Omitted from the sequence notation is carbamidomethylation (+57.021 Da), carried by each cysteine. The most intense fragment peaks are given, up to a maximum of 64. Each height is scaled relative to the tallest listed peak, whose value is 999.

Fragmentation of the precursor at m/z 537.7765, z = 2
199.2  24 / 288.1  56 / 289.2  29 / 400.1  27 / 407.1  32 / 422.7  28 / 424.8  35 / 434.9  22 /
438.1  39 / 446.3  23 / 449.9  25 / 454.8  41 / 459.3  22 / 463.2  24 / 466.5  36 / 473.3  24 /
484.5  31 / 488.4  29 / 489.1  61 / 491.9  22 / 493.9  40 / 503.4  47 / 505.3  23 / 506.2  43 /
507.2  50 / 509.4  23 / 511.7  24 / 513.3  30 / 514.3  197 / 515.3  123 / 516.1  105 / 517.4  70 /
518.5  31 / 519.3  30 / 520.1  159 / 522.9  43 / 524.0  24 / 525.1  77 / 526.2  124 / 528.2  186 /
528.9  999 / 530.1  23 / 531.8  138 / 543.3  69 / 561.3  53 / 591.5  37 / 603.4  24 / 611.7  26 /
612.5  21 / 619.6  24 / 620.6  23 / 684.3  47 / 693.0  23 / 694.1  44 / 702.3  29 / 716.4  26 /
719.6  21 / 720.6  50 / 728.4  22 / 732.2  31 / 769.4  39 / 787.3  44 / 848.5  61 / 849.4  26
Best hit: no reliable match
Measured neutral mass: 1073.538 Da

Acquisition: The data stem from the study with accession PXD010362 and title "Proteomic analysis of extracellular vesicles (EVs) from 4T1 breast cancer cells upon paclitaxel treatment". The sample analysed here came from Mus musculus. EVs isolated from conditioned EV-depleted medium by sequential ultracentrifugation; 17 µg protein digested in solution, StageTip desalted; nano-RP LC (Ultimate 3000) coupled to LTQ Orbitrap Elite, LC-MS/MS. Sample details: strain: 4T1; material: extracellular vesicles; treatment: vehicle (cremophor); time: 72 h; medium: EV-depleted medium with 5% FBS. Spectra were acquired on LTQ Orbitrap Elite. MS2 resolution: low (0.5 m/z tolerance).